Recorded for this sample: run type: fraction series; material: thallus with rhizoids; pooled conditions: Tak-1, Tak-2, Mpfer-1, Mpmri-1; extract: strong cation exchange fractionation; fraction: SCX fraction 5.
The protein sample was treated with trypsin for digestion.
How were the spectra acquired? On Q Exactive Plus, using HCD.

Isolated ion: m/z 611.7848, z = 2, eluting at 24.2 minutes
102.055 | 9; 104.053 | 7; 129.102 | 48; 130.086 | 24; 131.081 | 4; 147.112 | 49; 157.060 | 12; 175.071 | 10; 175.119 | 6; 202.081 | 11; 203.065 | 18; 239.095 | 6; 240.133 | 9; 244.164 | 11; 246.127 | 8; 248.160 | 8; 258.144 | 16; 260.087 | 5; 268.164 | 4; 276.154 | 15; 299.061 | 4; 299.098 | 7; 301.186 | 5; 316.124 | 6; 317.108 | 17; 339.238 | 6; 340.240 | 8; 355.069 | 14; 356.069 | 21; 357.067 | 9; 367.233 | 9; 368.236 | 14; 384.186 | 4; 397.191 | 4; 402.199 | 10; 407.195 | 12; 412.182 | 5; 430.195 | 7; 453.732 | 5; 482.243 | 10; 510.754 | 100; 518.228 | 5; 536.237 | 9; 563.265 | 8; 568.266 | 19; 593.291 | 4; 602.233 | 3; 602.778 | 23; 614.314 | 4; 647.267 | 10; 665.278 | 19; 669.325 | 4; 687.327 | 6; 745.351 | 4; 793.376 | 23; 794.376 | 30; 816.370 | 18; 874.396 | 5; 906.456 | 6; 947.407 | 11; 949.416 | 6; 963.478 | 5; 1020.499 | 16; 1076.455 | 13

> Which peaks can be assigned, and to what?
[(147.112, "y1"), (276.154, "y2"), (407.195, "y3"), (536.237, "y4"), (665.278, "y5"), (793.376, "y6"), (397.191, "y6(2+)"), (906.456, "y7"), (453.732, "y7(2+)"), (963.478, "y8"), (482.243, "y8(2+)"), (1020.499, "y9"), (510.754, "y9(2+)"), (568.266, "y10(2+)"), (203.065, "b2"), (260.087, "b3"), (317.108, "b4"), (430.195, "b5"), (687.327, "b7"), (816.370, "b8"), (947.407, "b9"), (1076.455, "b10"), (129.102, "y1-H2O"), (130.086, "y1-NH3"), (258.144, "y2-H2O"), (518.228, "y4-H2O"), (647.267, "y5-H2O"), (299.098, "b4-H2O"), (412.182, "b5-H2O"), (175.071, "a2"), (402.199, "a5"), (602.778, "precursor-H2O(2+)"), (102.055, "E immonium"), (104.053, "M immonium")]

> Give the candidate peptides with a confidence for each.
SDGGLKEEMEK, probability 99%

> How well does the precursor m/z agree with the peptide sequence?
The theoretical value, m/z 611.7846, yields a relative error of +0.3 ppm.

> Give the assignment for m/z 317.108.
That peak, m/z 317.108, is b4: the first 4 residues (SDGG), charge 1+.

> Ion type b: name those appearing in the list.
b2, b3, b4, b5, b7, b8, b9 and b10.

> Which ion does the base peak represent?
The peak at m/z 510.754 is y9(2+): the last 9 residues (GGLKEEMEK), charge 2+.